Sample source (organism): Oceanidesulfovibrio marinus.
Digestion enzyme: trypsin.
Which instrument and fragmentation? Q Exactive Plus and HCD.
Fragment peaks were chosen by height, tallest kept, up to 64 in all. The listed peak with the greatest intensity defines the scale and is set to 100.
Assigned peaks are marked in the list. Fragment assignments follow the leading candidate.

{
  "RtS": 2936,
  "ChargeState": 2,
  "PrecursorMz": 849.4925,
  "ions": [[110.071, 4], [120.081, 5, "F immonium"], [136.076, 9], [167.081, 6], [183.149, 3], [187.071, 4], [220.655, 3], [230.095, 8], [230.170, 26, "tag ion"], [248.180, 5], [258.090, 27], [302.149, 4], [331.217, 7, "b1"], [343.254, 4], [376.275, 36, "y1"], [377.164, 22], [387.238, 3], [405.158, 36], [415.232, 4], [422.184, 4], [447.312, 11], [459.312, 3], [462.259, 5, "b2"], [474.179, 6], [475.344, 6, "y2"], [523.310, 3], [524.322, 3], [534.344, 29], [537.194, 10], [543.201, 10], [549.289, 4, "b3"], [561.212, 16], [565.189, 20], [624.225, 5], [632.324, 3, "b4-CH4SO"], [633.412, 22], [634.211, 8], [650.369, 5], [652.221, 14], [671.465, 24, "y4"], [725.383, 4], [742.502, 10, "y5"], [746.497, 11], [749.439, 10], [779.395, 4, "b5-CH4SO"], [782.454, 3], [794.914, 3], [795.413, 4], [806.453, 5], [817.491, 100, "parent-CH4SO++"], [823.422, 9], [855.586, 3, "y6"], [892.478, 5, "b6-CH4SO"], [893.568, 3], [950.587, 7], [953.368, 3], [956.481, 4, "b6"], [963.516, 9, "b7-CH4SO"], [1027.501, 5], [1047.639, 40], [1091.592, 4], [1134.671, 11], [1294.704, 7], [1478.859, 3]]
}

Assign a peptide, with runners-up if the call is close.
[TMT6plex]-TMSM[Oxidation]FLAPVVK[TMT6plex]
Estimated confidence: secure, 99%

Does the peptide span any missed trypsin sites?
None were missed.

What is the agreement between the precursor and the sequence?
Calc. m/z 849.4904, error +2.5 ppm.

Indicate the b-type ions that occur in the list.
b1, b2, b3 and b6.